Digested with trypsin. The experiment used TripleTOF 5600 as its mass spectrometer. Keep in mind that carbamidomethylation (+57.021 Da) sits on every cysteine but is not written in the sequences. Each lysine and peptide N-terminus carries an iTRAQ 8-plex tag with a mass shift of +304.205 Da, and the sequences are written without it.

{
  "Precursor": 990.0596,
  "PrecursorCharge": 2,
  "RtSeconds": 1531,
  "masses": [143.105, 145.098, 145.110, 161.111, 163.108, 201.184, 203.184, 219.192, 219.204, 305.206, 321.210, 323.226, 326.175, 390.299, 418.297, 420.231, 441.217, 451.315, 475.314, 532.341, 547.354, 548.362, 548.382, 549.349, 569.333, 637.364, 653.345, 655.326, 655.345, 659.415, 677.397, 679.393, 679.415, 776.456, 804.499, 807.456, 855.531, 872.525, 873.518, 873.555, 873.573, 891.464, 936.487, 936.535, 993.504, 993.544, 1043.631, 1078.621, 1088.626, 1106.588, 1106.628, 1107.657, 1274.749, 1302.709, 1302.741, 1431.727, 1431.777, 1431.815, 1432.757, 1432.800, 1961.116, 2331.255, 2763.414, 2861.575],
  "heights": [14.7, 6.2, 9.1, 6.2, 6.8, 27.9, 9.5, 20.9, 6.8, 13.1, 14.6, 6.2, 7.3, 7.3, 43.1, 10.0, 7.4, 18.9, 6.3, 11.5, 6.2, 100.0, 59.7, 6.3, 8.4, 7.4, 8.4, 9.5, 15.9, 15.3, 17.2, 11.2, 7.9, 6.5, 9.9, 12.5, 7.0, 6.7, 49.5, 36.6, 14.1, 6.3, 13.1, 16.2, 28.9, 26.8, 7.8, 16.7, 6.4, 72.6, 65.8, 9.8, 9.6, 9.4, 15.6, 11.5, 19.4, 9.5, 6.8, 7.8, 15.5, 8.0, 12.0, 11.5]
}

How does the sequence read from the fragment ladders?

Precursor (2+) at m/z 990.0596: neutral mass 1978.105 Da.

Reading the y ions from the C-terminus, with water plus a proton (19.018) as the start:
y1 451.315: +432.297 = K(+304.21)
y2 548.362: +97.047 = P
y3 677.397: +129.035 = E
y4 776.456: +99.059 = V
y5 873.518: +97.062 = P
y7 1043.631: +170.113 = possibly A + V, or G + L/I
What is left from the last y ion to MH+: 935.48 = an unresolved gap

b-ion ladder, read starting at the N-terminus, from a single proton (1.007):
b1 418.297: +417.290 = L/I with the terminal +304.21
b2 475.314: +57.017 = G
b3 532.341: +57.027 = G
b4 679.415: +147.074 = F
b5 807.456: +128.041 = Q
b6 936.487: +129.031 = E

Together the steps give LGGFQE[gap 170.113]PVEPK, with each open stretch written as its mass. L stands for leucine or isoleucine, which have the same mass.

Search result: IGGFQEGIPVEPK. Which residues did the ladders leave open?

170.113 = GI (calculated 170.106)
The peptide's calculated mass is 1978.135 Da.

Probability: 99%
Fragment ions: 305.21 -> cleaved tag, 390.30 -> a1, 418.30 -> b1, 451.32 -> y1, 475.31 -> b2, 532.34 -> b3, 548.36 -> y2, 659.42 -> y3-H2O, 677.40 -> y3, 679.42 -> b4, 776.46 -> y4, 807.46 -> b5, 855.53 -> y5-H2O, 873.52 -> y5, 936.49 -> b6, 993.54 -> b7, 1043.63 -> y7, 1078.62 -> a8, 1088.63 -> b8-H2O, 1106.63 -> b8, 1302.74 -> b10, 1431.78 -> b11, 1432.76 -> b11 13C, 1432.80 -> b11 13C